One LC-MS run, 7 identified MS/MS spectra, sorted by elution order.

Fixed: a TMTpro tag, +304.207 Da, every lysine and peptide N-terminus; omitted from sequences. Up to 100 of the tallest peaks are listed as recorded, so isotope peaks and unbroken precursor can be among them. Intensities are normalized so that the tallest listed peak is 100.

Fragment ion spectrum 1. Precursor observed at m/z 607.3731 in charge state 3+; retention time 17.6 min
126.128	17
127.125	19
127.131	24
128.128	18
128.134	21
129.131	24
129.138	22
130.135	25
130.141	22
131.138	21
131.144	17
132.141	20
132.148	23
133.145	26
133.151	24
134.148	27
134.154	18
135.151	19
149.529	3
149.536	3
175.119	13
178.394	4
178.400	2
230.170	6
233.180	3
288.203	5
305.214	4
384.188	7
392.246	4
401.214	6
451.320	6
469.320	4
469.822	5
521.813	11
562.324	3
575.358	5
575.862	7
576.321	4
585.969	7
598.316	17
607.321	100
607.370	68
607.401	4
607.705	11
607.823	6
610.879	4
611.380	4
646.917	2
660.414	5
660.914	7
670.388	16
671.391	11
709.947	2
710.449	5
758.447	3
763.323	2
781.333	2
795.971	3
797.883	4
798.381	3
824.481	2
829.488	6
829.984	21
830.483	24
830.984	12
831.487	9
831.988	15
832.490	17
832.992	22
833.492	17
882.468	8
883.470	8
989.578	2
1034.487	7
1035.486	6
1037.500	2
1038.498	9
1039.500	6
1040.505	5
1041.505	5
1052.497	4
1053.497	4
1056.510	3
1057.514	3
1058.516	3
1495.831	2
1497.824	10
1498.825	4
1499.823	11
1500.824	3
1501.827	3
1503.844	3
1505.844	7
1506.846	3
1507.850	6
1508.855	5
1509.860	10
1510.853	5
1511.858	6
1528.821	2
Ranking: {"SIKPDAVVPER isolated at M+1": 0.99}
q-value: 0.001
Assigned peaks: 126.128 tag reporter; 127.125 tag reporter; 127.131 tag reporter; 128.128 tag reporter; 128.134 tag reporter; 129.131 tag reporter; 129.138 tag reporter; 130.135 tag reporter; 130.141 tag reporter; 131.138 tag reporter; 131.144 tag reporter; 132.141 tag reporter; 132.148 tag reporter; 133.145 tag reporter; 133.151 tag reporter; 134.148 tag reporter; 134.154 tag reporter; 135.151 tag reporter; 175.119 y_1; 305.214 whole tag; 384.188 y_3-NH3; 392.246 b_1; 401.214 y_3; 469.320 b_3 2+; 469.822 b_3 2+ isotope; 575.358 b_5 2+; 575.862 b_5 2+ isotope; 610.879 b_6 2+; 611.380 b_6 2+ isotope; 660.414 b_7 2+; 660.914 b_7 2+ isotope; 670.388 y_6; 671.391 y_6 isotope; 709.947 b_8 2+; 710.449 b_8 2+ isotope; 882.468 y_8; 883.470 y_8 isotope

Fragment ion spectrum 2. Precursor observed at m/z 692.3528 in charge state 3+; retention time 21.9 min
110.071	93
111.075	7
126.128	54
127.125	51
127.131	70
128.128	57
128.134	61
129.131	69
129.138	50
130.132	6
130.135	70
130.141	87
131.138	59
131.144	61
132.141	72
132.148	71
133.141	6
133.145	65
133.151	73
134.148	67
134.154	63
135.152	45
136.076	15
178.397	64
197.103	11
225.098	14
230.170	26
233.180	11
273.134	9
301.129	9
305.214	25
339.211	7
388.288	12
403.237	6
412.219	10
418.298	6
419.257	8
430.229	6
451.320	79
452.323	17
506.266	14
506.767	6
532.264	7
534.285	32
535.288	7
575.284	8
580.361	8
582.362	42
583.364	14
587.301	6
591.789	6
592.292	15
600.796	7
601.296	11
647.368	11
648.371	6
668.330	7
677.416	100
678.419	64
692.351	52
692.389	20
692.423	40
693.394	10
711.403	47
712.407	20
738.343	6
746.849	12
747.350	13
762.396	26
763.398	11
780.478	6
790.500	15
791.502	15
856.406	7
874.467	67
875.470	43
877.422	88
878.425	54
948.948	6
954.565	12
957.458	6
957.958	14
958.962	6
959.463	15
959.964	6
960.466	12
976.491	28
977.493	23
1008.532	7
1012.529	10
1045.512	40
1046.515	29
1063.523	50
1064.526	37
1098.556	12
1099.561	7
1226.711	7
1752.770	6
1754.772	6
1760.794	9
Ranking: {"NDLDDVSHYEMK isolated at M+1": 0.99}
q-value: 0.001
Assigned peaks: 110.071 imm. H; 111.075 imm. H isotope; 126.128 tag reporter; 127.125 tag reporter; 127.131 tag reporter; 128.128 tag reporter; 128.134 tag reporter; 129.131 tag reporter; 129.138 tag reporter; 130.132 tag reporter; 130.135 tag reporter; 130.141 tag reporter; 131.138 tag reporter; 131.144 tag reporter; 132.141 tag reporter; 132.148 tag reporter; 133.141 tag reporter; 133.145 tag reporter; 133.151 tag reporter; 134.148 tag reporter; 134.154 tag reporter; 135.152 tag reporter; 136.076 imm. Y; 197.103 int(SH-CO); 225.098 int(SH); 273.134 int(HY-CO); 301.129 int(HY); 305.214 whole tag; 419.257 b_1; 451.320 y_1; 452.323 y_1 isotope; 506.266 y_5 2+; 506.767 y_5 2+ isotope; 534.285 b_2; 535.288 b_2 isotope; 582.362 y_2; 583.364 y_2 isotope; 591.789 b_8-H2O 2+; 592.292 b_8-H2O 2+ isotope; 600.796 b_8 2+; 601.296 b_8 2+ isotope; 647.368 b_3; 648.371 b_3 isotope; 693.394 y_3-H2O; 711.403 y_3; 712.407 y_3 isotope; 746.849 b_10 2+; 747.350 b_10 2+ isotope; 762.396 b_4; 763.398 b_4 isotope; 874.467 y_4; 875.470 y_4 isotope; 877.422 b_5; 878.425 b_5 isotope; 959.463 b_6-NH3; 960.466 b_6-NH3 isotope; 976.491 b_6; 977.493 b_6 isotope; 1045.512 b_7-H2O; 1046.515 b_7-H2O isotope; 1063.523 b_7; 1064.526 b_7 isotope; 1098.556 y_6; 1099.561 y_6 isotope

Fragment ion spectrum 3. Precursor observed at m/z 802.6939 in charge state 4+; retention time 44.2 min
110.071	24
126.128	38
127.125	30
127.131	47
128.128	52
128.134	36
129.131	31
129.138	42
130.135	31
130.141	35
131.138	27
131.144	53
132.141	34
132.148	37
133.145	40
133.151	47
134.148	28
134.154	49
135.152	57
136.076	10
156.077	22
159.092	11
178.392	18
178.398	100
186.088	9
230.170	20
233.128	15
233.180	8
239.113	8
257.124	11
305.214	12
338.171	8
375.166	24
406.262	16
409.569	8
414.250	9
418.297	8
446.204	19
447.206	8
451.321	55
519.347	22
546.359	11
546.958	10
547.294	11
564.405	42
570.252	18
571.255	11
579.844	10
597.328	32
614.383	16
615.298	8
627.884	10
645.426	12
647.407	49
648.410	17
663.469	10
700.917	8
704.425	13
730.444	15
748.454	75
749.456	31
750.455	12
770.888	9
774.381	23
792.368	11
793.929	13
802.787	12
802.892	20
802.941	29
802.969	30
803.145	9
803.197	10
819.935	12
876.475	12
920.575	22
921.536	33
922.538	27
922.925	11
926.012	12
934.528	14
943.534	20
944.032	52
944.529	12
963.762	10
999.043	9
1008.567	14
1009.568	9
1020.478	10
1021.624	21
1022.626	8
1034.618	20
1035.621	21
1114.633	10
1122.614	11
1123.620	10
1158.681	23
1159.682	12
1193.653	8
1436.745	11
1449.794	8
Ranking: {"TLQTPYNAQPTSSLEIHTEQVIK isolated at M+1": 0.98}
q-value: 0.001
Assigned peaks: 110.071 imm. H; 126.128 tag reporter; 127.125 tag reporter; 127.131 tag reporter; 128.128 tag reporter; 128.134 tag reporter; 129.131 tag reporter; 129.138 tag reporter; 130.135 tag reporter; 130.141 tag reporter; 131.138 tag reporter; 131.144 tag reporter; 132.141 tag reporter; 132.148 tag reporter; 133.145 tag reporter; 133.151 tag reporter; 134.148 tag reporter; 134.154 tag reporter; 135.152 tag reporter; 136.076 imm. Y; 305.214 whole tag; 375.166 int(PYN); 406.262 b_1; 446.204 int(PYNA); 447.206 int(PYNA) isotope; 451.321 y_1; 519.347 b_2; 564.405 y_2; 579.844 y_7 2+; 615.298 int(PTSSLE); 647.407 b_3; 648.410 b_3 isotope; 663.469 y_3; 730.444 b_4-H2O; 748.454 b_4; 749.456 b_4 isotope; 750.455 b_4 2nd isotope; 920.575 y_5; 934.528 y_14-H2O 2+; 943.534 y_14 2+; 944.032 y_14 2+ isotope; 944.529 y_14 2+ 2nd isotope; 999.043 y_15-NH3 2+; 1008.567 b_6; 1009.568 b_6 isotope; 1021.624 y_6; 1022.626 y_6 isotope; 1122.614 b_7; 1123.620 b_7 isotope; 1158.681 y_7; 1159.682 y_7 isotope; 1193.653 b_8

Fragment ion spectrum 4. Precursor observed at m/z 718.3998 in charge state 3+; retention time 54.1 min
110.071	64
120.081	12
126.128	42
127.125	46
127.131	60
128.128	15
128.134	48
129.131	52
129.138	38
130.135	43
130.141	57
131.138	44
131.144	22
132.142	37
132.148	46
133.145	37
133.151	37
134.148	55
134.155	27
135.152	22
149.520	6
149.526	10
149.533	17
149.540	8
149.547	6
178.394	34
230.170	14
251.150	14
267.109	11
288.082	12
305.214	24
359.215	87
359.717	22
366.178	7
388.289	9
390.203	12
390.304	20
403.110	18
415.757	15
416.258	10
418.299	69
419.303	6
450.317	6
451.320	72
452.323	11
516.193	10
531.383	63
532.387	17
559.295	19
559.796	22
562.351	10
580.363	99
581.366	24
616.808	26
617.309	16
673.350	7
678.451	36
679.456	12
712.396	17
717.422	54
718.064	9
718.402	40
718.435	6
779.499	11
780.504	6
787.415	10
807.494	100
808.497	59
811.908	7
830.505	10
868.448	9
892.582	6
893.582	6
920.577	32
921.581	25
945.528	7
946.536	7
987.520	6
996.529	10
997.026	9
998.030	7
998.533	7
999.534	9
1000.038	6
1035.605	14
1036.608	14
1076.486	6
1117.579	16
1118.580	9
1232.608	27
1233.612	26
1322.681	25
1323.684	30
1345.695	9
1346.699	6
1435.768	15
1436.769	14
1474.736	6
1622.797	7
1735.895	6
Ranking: {"ILFEIN(deam)GDDLHEK isolated at M+1": 0.90}
Assigned peaks: 110.071 imm. H; 120.081 imm. F; 126.128 tag reporter; 127.125 tag reporter; 127.131 tag reporter; 128.128 tag reporter; 128.134 tag reporter; 129.131 tag reporter; 129.138 tag reporter; 130.135 tag reporter; 130.141 tag reporter; 131.138 tag reporter; 131.144 tag reporter; 132.142 tag reporter; 132.148 tag reporter; 133.145 tag reporter; 133.151 tag reporter; 134.148 tag reporter; 134.155 tag reporter; 135.152 tag reporter; 251.150 int(LH); 267.109 int(HE); 288.082 int(N(deam)GD); 305.214 whole tag; 359.215 y_3 2+; 359.717 y_3 2+ isotope; 366.178 int(DLH); 390.203 int(LFE); 390.304 a_1; 403.110 int(N(deam)GDD); 415.757 y_4 2+; 416.258 y_4 2+ isotope; 418.299 b_1; 419.303 b_1 isotope; 451.320 y_1; 452.323 y_1 isotope; 531.383 b_2; 532.387 b_2 isotope; 559.295 y_7 2+; 559.796 y_7 2+ isotope; 562.351 y_2-H2O; 580.363 y_2; 581.366 y_2 isotope; 616.808 y_8 2+; 617.309 y_8 2+ isotope; 673.350 y_9 2+; 678.451 b_3; 679.456 b_3 isotope; 712.396 p-NH3 3+; 718.064 p 3+; 718.402 p 3+ isotope; 779.499 a_4; 780.504 a_4 isotope; 807.494 b_4; 808.497 b_4 isotope; 830.505 y_4; 892.582 a_5; 893.582 a_5 isotope; 920.577 b_5; 921.581 b_5 isotope; 945.528 y_5; 946.536 y_5 isotope; 1035.605 b_6; 1036.608 b_6 isotope; 1117.579 y_7; 1118.580 y_7 isotope; 1232.608 y_8; 1233.612 y_8 isotope; 1322.681 b_9; 1323.684 b_9 isotope; 1345.695 y_9; 1346.699 y_9 isotope; 1435.768 b_10; 1436.769 b_10 isotope; 1474.736 y_10

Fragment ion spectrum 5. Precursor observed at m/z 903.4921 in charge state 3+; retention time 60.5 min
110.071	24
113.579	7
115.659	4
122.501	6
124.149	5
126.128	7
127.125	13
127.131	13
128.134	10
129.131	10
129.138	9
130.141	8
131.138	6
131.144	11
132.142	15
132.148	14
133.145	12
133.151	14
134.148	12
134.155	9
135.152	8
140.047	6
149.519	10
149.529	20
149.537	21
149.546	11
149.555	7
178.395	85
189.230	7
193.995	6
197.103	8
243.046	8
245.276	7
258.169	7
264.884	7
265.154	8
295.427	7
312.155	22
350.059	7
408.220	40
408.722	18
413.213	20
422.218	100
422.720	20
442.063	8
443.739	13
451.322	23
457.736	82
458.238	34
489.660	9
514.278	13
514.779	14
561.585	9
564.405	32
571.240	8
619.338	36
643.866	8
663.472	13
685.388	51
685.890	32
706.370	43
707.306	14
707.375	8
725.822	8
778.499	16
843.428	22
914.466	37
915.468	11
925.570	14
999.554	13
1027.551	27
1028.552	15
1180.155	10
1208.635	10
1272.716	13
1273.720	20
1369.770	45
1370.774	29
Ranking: {"GAADSHAIPVDPPSYFDVLK isolated at M+1": 0.99}
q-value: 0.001
Assigned peaks: 110.071 imm. H; 126.128 tag reporter; 127.125 tag reporter; 127.131 tag reporter; 128.134 tag reporter; 129.131 tag reporter; 129.138 tag reporter; 130.141 tag reporter; 131.138 tag reporter; 131.144 tag reporter; 132.142 tag reporter; 132.148 tag reporter; 133.145 tag reporter; 133.151 tag reporter; 134.148 tag reporter; 134.155 tag reporter; 135.152 tag reporter; 312.155 int(PVD); 413.213 b_6-H2O 2+; 422.218 b_6 2+; 422.720 b_6 2+ isotope; 451.322 y_1; 457.736 b_7 2+; 458.238 b_7 2+ isotope; 514.278 b_8 2+; 514.779 b_8 2+ isotope; 564.405 y_2; 619.338 b_4; 663.472 y_3; 685.388 y_9 2+; 685.890 y_9 2+ isotope; 706.370 b_5; 707.306 int(PPSYFD); 707.375 b_5 isotope; 778.499 y_4; 843.428 b_6; 914.466 b_7; 915.468 b_7 isotope; 925.570 y_5; 999.554 a_8; 1027.551 b_8; 1028.552 b_8 isotope; 1272.716 y_8; 1273.720 y_8 isotope; 1369.770 y_9; 1370.774 y_9 isotope

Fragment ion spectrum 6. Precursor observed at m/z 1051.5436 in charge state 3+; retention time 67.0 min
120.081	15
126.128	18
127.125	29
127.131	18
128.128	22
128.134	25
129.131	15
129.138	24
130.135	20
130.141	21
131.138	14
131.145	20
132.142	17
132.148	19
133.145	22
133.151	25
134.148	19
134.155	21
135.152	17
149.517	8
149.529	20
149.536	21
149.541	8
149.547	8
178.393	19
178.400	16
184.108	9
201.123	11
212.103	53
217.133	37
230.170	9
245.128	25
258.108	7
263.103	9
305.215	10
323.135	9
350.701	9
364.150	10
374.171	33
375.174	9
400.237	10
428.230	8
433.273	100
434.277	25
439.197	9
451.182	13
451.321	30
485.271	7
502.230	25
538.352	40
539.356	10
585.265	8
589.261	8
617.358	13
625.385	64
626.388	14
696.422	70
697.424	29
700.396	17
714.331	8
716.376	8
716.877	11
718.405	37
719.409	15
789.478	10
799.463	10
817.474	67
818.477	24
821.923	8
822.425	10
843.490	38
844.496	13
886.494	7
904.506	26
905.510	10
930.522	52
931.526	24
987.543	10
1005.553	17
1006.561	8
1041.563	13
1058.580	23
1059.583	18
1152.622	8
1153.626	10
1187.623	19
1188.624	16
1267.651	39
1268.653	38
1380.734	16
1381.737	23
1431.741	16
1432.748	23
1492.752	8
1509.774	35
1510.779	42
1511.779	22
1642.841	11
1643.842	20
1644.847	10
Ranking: {"QPSTVSTFDLEPNPFEQSFASSK isolated at M+1": 0.99}
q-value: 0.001
Assigned peaks: 120.081 imm. F; 126.128 tag reporter; 127.125 tag reporter; 127.131 tag reporter; 128.128 tag reporter; 128.134 tag reporter; 129.131 tag reporter; 129.138 tag reporter; 130.135 tag reporter; 130.141 tag reporter; 131.138 tag reporter; 131.145 tag reporter; 132.142 tag reporter; 132.148 tag reporter; 133.145 tag reporter; 133.151 tag reporter; 134.148 tag reporter; 134.155 tag reporter; 135.152 tag reporter; 184.108 int(PN-CO); 201.123 int(TV); 212.103 int(PN); 217.133 int(PF-CO); 245.128 int(PF); 258.108 int(EQ); 263.103 int(FD); 305.215 whole tag; 364.150 int(TFD); 374.171 int(PFE); 375.174 int(PFE) isotope; 433.273 b_1; 434.277 b_1 isotope; 451.182 int(STFD); 451.321 y_1; 502.230 int(PFEQ); 538.352 y_2; 539.356 y_2 isotope; 585.265 int(PNPFE); 589.261 int(PFEQS); 617.358 b_3; 625.385 y_3; 626.388 y_3 isotope; 696.422 y_4; 697.424 y_4 isotope; 700.396 b_4-H2O; 716.376 y_10 2+; 716.877 y_10 2+ isotope; 718.405 b_4; 719.409 b_4 isotope; 789.478 a_5; 799.463 b_5-H2O; 817.474 b_5; 818.477 b_5 isotope; 821.923 y_12 2+; 822.425 y_12 2+ isotope; 843.490 y_5; 844.496 y_5 isotope; 886.494 b_6-H2O; 904.506 b_6; 905.510 b_6 isotope; 930.522 y_6; 931.526 y_6 isotope; 987.543 b_7-H2O; 1005.553 b_7; 1006.561 b_7 isotope; 1041.563 y_7-NH3; 1058.580 y_7; 1059.583 y_7 isotope; 1152.622 b_8; 1153.626 b_8 isotope; 1187.623 y_8; 1188.624 y_8 isotope; 1267.651 b_9; 1268.653 b_9 isotope; 1380.734 b_10; 1381.737 b_10 isotope; 1431.741 y_10; 1432.748 y_10 isotope; 1492.752 b_11-NH3; 1509.774 b_11; 1510.779 b_11 isotope; 1511.779 b_11 2nd isotope; 1642.841 y_12; 1643.842 y_12 isotope; 1644.847 y_12 2nd isotope

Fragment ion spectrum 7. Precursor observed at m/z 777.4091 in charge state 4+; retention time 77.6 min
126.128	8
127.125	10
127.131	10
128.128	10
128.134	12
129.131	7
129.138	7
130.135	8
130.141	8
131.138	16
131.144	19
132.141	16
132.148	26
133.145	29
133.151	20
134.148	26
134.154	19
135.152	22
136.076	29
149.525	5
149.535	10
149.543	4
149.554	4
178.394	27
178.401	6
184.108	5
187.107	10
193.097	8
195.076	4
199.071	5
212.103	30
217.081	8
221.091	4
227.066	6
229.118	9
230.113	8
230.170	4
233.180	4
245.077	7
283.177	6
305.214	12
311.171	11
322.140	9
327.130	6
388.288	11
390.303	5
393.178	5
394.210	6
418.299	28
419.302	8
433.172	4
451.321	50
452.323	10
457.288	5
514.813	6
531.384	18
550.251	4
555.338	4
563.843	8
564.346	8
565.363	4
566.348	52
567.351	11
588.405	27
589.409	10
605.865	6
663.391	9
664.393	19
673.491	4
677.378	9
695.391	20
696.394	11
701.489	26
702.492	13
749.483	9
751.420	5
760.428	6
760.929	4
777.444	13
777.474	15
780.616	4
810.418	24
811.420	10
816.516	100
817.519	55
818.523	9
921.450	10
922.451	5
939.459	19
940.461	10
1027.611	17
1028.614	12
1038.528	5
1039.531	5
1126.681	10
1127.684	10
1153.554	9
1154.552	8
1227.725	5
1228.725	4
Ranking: {"ILGIDPNVTQYTGYLDVEDEDK isolated at M+1": 0.99}
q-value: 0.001
Assigned peaks: 126.128 tag reporter; 127.125 tag reporter; 127.131 tag reporter; 128.128 tag reporter; 128.134 tag reporter; 129.131 tag reporter; 129.138 tag reporter; 130.135 tag reporter; 130.141 tag reporter; 131.138 tag reporter; 131.144 tag reporter; 132.141 tag reporter; 132.148 tag reporter; 133.145 tag reporter; 133.151 tag reporter; 134.148 tag reporter; 134.154 tag reporter; 135.152 tag reporter; 136.076 imm. Y; 184.108 int(PN-CO); 193.097 int(GY-CO); 212.103 int(PN); 217.081 int(ED-CO); 221.091 int(GY); 227.066 int(ED-H2O); 229.118 int(ID); 230.113 int(TQ); 245.077 int(ED); 305.214 whole tag; 311.171 int(PNV); 322.140 int(YTG); 327.130 int(DPN); 390.303 a_1; 393.178 int(TQY); 418.299 b_1; 419.302 b_1 isotope; 451.321 y_1; 452.323 y_1 isotope; 531.384 b_2; 566.348 y_2; 567.351 y_2 isotope; 588.405 b_3; 589.409 b_3 isotope; 673.491 a_4; 677.378 y_3-H2O; 695.391 y_3; 696.394 y_3 isotope; 701.489 b_4; 702.492 b_4 isotope; 810.418 y_4; 811.420 y_4 isotope; 816.516 b_5; 817.519 b_5 isotope; 818.523 b_5 2nd isotope; 921.450 y_5-H2O; 922.451 y_5-H2O isotope; 939.459 y_5; 940.461 y_5 isotope; 1027.611 b_7; 1028.614 b_7 isotope; 1038.528 y_6; 1039.531 y_6 isotope; 1126.681 b_8; 1127.684 b_8 isotope; 1153.554 y_7; 1154.552 y_7 isotope; 1227.725 b_9; 1228.725 b_9 isotope

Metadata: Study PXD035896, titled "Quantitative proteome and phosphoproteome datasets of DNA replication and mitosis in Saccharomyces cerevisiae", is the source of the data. Source species: Saccharomyces cerevisiae. The study profiles proteome and phosphoproteome changes during S-phase progression and mitotic arrest in budding yeast. Triplicate cultures were synchronized in G1 with alpha factor and released into fresh medium (harvested at 30 and 40 min, early and late S-phase) or into nocodazole (harvested at 90 min, mitotic arrest). Samples were multiplexed with TMT isobaric tags. Experimental condition: strain: W303; material: cells; genotype: wild type; medium: YEPD (yeast extract, peptone, glucose); method: TMT isobaric labelling. Proteolysis: trypsin. The peptide ions were fragmented by HCD.